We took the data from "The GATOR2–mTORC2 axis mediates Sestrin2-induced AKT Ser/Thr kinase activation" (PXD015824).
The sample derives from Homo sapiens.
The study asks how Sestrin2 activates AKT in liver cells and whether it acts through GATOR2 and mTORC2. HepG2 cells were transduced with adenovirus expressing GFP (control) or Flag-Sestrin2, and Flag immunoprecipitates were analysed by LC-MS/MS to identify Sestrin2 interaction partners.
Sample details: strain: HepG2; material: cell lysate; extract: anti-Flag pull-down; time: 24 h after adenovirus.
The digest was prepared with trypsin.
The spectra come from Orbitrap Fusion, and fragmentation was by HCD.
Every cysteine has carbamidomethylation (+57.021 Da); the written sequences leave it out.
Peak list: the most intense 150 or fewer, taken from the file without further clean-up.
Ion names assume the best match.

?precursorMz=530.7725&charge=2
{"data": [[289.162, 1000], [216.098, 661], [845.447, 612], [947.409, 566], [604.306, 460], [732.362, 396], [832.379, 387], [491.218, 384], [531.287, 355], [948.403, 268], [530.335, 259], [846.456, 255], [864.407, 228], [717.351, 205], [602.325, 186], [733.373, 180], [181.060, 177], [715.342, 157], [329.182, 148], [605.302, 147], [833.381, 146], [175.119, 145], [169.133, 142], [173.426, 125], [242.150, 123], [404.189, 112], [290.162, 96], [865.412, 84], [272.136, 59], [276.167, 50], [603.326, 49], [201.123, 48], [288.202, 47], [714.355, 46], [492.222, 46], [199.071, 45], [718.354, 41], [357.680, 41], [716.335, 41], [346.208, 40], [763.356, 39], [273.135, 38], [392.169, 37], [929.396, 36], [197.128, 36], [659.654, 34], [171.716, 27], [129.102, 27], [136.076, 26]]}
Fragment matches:
mz,ion
175.119,y(1)
289.162,y(2)
732.362,y(6)
845.447,y(7)
216.098,b(2)
329.182,b(3)
272.136,y(2)-NH3
714.355,y(6)-H2O
715.342,y(6)-NH3
357.680,y(6)-H2O²⁺
199.071,b(2)-NH3
201.123,internal-SL
290.162,y(2) 13C
846.456,y(7) 13C
Best hit: QSLDQVTNR (confidence 50%); QSLQDVTNR (confidence 45%)
The peaks leave doubt about the order of one residue pair.
Neutral mass: 1059.530 Da
Apparently also in the isolation window: IDDDANLER, charge 2, m/z 530.75; its peaks: y(4) 531.287, y(5) 602.325, y(6) 717.351, y(7) 832.379, y(8) 947.409